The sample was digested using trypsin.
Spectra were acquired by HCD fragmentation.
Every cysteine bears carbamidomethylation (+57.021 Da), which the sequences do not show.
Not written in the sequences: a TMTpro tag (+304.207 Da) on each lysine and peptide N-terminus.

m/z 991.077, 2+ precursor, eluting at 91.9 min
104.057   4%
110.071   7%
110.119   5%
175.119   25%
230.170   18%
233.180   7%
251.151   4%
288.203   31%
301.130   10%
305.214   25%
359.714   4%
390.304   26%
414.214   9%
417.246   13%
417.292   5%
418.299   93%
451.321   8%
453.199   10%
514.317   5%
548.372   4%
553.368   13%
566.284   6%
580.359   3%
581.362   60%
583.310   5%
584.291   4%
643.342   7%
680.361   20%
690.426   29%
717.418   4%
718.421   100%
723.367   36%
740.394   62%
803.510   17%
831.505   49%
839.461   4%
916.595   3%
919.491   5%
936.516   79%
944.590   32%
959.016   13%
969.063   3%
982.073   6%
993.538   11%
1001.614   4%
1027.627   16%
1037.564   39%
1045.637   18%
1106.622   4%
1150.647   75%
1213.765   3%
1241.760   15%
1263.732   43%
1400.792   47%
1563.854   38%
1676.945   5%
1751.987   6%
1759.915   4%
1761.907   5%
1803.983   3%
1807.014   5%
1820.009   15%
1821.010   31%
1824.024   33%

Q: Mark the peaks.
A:
m/z 110.07: immonium H
m/z 175.12: y1
m/z 251.15: internal-HI
m/z 288.20: y2
m/z 301.13: internal-YH
m/z 305.21: tag ion
m/z 390.30: a1
m/z 414.21: internal-YHI
m/z 417.25: y3
m/z 418.30: b1
m/z 453.20: internal-PPEE
m/z 553.37: a2
m/z 566.28: internal-PPEEL
m/z 581.36: b2
m/z 643.34: y5
m/z 690.43: a3
m/z 718.42: b3
m/z 723.37: y6-NH3
m/z 740.39: y6
m/z 803.51: a4
m/z 831.51: b4
m/z 839.46: y7
m/z 916.60: a5
m/z 919.49: y8-NH3
m/z 936.52: y8
m/z 944.59: b5
m/z 982.07: prec-H2O++
m/z 1027.63: b6-H2O
m/z 1037.56: y9
m/z 1045.64: b6
m/z 1150.65: y10
m/z 1213.77: a8
m/z 1241.76: b8
m/z 1263.73: y11
m/z 1400.79: y12
m/z 1563.85: y13

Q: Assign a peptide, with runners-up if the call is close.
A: LYHILTPVPPEELR
Confidence: 99%

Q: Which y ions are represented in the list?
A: y1, y2, y3, y5, y6, y7, y8, y9, y10, y11, y12 and y13.

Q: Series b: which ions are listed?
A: b1, b2, b3, b4, b5, b6 and b8.

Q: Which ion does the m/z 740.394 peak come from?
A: m/z: 740.394 | Ion: y6 | Description: the last 6 residues (PPEELR), charge 1+